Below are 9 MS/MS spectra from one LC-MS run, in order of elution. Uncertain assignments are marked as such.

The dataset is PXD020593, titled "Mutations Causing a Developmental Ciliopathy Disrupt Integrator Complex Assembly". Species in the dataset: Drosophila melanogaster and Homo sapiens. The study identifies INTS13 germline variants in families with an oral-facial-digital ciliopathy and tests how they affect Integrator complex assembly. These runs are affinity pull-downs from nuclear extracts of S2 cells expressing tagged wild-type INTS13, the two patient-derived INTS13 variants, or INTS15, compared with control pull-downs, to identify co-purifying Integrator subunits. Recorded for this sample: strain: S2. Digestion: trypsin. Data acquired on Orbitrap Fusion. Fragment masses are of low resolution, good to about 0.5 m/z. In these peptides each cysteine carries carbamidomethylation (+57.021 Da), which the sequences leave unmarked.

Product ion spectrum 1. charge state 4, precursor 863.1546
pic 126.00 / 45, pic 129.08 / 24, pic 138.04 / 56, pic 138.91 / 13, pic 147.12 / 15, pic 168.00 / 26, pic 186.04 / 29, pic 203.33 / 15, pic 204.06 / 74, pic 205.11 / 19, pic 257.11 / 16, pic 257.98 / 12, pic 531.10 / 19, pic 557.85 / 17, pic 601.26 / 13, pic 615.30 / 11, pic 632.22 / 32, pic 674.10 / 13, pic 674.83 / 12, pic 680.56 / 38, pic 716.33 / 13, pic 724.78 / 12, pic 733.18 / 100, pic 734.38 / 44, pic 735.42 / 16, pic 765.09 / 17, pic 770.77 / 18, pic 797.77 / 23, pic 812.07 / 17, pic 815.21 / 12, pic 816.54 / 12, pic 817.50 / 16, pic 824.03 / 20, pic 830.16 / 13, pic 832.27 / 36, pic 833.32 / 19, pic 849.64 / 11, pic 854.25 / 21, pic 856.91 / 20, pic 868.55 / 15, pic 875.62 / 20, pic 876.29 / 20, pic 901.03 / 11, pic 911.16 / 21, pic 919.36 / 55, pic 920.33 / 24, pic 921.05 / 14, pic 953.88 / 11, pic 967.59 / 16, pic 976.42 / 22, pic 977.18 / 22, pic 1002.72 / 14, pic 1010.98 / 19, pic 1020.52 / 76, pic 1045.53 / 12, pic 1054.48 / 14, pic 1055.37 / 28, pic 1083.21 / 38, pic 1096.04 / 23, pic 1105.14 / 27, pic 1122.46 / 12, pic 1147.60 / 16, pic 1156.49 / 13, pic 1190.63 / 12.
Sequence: no reliable match

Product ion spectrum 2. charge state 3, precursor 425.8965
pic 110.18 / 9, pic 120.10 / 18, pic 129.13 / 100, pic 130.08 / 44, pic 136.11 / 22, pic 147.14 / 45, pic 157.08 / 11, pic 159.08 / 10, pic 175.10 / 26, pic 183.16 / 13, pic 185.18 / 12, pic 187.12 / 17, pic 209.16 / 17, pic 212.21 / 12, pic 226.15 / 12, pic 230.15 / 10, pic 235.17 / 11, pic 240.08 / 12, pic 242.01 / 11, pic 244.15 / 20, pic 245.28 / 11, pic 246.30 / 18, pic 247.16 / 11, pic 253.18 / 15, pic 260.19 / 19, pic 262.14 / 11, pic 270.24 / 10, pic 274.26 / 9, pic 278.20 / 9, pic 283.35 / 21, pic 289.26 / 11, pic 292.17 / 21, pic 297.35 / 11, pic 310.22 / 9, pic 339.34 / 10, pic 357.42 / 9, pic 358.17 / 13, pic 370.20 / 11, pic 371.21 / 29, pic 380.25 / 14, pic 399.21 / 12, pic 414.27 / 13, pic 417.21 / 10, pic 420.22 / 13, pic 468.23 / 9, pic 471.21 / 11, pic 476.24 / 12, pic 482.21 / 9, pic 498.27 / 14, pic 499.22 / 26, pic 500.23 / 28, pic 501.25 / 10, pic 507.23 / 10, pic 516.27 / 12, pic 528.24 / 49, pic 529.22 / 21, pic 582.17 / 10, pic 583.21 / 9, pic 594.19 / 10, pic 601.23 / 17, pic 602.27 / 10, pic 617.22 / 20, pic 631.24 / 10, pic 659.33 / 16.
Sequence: not identified

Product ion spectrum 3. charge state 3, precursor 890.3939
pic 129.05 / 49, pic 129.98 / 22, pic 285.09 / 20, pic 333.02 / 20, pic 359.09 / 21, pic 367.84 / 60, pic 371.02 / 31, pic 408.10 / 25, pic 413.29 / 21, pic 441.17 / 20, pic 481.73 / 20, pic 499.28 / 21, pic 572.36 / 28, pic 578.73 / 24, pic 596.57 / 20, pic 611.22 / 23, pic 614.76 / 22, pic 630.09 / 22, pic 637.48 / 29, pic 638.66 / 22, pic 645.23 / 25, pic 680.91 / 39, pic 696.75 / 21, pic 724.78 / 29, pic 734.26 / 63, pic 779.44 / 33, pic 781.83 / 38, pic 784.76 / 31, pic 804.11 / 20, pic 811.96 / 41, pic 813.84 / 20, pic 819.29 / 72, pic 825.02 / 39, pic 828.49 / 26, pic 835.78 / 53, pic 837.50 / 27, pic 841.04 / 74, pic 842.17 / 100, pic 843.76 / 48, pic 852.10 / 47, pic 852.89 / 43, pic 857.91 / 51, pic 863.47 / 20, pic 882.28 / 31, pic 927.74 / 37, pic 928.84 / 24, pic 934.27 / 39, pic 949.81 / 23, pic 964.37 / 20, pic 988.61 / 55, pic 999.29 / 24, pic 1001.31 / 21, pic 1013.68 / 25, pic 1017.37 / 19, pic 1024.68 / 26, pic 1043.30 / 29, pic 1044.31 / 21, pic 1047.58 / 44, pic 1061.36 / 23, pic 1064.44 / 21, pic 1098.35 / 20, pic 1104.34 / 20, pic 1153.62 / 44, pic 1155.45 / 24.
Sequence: no peptide assigned

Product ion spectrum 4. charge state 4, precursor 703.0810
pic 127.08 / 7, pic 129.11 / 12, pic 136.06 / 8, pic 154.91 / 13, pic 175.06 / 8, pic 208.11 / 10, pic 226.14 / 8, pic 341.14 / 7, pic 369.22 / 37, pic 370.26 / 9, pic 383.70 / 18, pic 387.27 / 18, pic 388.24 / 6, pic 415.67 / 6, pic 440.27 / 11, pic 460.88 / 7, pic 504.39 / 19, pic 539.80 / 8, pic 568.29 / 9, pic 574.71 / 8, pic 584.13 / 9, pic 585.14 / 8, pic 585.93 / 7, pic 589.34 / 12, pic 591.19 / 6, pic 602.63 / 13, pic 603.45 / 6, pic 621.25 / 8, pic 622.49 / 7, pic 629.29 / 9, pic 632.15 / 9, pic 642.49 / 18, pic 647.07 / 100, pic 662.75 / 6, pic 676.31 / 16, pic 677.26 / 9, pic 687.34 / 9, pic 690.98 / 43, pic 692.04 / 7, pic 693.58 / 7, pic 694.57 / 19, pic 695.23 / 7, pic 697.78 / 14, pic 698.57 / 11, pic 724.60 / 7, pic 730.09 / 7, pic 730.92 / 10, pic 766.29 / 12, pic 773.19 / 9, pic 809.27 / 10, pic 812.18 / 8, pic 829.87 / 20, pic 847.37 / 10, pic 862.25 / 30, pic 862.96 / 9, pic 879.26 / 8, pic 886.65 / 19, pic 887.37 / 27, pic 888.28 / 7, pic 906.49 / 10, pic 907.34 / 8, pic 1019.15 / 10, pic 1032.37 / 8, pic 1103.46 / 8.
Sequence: no confident match

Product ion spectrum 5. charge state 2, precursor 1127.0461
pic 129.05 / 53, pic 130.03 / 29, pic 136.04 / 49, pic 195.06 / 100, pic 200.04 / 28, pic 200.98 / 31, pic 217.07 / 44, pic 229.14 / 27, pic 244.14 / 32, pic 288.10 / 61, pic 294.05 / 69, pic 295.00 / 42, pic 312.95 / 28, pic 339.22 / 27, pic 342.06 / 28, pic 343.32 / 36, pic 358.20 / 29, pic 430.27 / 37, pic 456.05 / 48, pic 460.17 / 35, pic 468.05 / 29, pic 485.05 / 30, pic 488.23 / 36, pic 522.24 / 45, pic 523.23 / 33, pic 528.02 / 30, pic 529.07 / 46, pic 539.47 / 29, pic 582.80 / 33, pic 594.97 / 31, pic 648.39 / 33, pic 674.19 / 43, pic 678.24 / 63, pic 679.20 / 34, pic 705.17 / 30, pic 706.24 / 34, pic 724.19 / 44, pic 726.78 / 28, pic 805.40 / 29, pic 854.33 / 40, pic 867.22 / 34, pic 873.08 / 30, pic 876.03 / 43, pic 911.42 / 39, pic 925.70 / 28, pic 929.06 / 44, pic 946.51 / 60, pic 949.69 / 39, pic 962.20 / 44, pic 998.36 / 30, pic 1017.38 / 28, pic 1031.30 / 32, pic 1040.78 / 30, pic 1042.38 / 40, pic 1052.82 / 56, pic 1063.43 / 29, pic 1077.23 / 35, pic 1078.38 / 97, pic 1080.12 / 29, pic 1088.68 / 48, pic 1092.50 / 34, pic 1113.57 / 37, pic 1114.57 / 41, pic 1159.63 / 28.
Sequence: not identified

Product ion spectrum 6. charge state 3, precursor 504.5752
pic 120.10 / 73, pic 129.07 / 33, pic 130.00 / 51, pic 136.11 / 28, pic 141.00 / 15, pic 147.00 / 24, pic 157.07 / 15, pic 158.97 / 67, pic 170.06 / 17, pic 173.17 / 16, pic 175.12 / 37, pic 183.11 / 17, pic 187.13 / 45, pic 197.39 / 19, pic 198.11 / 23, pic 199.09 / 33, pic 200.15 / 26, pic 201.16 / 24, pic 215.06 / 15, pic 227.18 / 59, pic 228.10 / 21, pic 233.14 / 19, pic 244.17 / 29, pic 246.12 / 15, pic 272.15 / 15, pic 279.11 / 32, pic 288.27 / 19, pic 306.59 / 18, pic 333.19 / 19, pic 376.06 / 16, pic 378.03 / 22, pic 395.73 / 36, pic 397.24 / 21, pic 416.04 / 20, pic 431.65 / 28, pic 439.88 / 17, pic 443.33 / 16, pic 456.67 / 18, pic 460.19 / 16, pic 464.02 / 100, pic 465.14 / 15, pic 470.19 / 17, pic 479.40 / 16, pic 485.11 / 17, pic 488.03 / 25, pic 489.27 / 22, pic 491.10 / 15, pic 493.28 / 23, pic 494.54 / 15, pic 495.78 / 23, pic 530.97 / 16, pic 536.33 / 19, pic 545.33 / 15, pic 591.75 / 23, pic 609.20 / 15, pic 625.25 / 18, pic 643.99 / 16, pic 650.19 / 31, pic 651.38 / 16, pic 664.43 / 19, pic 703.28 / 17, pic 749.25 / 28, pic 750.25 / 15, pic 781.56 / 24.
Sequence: GKDFWDIWMSAR
How sure: 0.80
Also possible: none close
Matched peaks:
y1: 175.12
y2: 246.12
y3: 333.19
y4: 464.02
y5: 650.19
y7^2: 439.88
b6: 749.25
b7^2: 431.65
y1-H2O: 157.07
imm. F: 120.10
imm. W: 158.97
y4 13C: 465.14
y5 13C: 651.38
b6 13C: 750.25

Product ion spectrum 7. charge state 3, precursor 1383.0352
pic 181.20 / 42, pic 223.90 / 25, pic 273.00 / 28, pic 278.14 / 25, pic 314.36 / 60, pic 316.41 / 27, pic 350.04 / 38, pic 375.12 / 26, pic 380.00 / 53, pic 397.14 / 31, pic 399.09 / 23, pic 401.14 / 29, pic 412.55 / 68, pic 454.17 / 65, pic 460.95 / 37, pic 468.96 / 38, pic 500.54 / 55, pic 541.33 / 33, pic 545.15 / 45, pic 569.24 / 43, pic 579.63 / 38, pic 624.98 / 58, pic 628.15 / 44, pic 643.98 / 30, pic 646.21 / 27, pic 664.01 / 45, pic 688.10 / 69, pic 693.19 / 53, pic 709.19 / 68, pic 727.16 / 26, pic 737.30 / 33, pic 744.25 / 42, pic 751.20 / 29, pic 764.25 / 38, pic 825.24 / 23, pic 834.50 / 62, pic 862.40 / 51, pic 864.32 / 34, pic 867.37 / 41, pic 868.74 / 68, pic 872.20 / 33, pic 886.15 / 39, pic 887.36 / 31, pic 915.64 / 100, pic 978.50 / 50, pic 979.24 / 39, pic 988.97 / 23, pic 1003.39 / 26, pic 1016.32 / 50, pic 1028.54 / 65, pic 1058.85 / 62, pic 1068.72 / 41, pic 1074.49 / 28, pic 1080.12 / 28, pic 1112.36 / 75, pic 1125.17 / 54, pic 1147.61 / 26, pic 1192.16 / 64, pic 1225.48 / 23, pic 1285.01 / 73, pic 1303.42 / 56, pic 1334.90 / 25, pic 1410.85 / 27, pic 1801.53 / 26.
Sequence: AFSTCGSHLTAVALFYGSIIYVYFRPLSMYSVVRDR
How sure: 0.35
Also possible: none close
Matched peaks:
y3^2: 223.90
y4: 545.15
y5: 643.98
y9: 1112.36
y10: 1225.48
b13: 1303.42
b24^2: 1334.90
b32^2: 1801.53
a3: 278.14
y2-NH3 or y4^2: 273.00

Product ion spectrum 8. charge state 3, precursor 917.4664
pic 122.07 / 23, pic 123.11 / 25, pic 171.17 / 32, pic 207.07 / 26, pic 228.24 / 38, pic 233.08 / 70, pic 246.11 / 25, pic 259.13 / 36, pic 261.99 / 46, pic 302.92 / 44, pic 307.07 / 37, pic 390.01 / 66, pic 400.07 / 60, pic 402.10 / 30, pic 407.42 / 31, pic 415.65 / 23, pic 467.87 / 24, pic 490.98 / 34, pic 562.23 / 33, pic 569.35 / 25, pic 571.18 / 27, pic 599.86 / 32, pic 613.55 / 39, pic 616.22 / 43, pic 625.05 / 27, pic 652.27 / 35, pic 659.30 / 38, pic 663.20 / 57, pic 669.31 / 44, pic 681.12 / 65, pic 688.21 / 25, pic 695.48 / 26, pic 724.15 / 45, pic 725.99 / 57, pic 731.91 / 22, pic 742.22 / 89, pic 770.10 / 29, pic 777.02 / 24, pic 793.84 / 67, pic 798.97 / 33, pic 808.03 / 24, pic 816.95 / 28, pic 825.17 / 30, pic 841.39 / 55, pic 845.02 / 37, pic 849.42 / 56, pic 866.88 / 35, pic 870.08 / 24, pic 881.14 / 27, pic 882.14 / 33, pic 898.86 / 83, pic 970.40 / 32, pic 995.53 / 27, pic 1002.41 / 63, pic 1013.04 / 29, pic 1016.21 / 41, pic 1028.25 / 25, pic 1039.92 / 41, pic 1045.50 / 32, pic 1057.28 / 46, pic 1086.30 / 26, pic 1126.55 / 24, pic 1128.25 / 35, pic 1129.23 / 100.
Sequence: unidentified

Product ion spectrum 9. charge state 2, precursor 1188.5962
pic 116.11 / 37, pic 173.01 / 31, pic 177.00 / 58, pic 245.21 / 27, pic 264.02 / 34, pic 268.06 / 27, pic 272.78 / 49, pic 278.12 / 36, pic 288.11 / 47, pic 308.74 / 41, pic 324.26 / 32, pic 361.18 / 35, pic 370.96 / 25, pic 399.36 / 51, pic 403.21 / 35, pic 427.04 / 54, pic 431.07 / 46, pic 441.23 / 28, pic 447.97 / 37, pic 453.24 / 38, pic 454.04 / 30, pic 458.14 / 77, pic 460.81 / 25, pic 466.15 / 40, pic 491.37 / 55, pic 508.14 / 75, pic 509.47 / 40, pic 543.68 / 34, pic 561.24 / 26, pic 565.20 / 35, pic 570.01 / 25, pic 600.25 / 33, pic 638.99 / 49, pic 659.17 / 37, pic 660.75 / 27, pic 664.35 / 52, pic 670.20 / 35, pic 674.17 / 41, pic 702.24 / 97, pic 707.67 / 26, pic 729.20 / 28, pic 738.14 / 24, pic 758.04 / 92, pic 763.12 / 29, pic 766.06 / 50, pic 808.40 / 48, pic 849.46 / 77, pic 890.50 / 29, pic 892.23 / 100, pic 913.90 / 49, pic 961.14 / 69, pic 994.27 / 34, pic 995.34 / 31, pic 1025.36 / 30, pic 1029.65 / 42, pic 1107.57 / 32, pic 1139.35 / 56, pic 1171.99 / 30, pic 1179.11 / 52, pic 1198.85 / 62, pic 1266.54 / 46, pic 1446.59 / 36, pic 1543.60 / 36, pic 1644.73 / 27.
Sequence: unknown